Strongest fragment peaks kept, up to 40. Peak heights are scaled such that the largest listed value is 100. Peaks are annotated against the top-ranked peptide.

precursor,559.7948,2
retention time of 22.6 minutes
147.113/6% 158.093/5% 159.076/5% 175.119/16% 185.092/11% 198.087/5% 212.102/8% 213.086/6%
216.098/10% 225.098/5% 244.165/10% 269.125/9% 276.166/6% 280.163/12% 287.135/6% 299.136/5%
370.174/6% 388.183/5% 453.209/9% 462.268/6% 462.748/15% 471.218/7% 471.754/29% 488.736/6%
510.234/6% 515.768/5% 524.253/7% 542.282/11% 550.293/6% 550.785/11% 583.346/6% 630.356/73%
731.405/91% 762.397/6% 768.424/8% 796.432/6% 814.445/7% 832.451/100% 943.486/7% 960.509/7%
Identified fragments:
175.119 y1
276.166 y2
462.268 y4
280.163 y5++
630.356 y6
731.405 y7
832.451 y8
960.509 y9
159.076 b2
287.135 b3
388.183 b4
158.093 y1-NH3
814.445 y8-H2O
943.486 y9-NH3
471.754 y9-H2O++
269.125 b3-H2O
370.174 b4-H2O
471.218 b5-H2O
550.785 precursor-H2O++
185.092 int(PS)
198.087 int(SQ-H2O)
216.098 int(SQ)
Interpretation: ASQTTAPSVTR, 99%
Monoisotopic mass: 1117.5728 Da; Intensity explained: 77%; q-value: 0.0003; Specificity: one end was not made by the enzyme; Residues whose order the peaks leave open: A1-S2, S8-V9

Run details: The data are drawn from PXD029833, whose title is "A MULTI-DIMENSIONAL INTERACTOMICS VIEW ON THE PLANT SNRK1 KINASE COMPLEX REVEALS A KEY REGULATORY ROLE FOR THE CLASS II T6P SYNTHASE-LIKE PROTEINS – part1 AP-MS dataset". Sample from Arabidopsis thaliana. The proteins were cleaved with trypsin.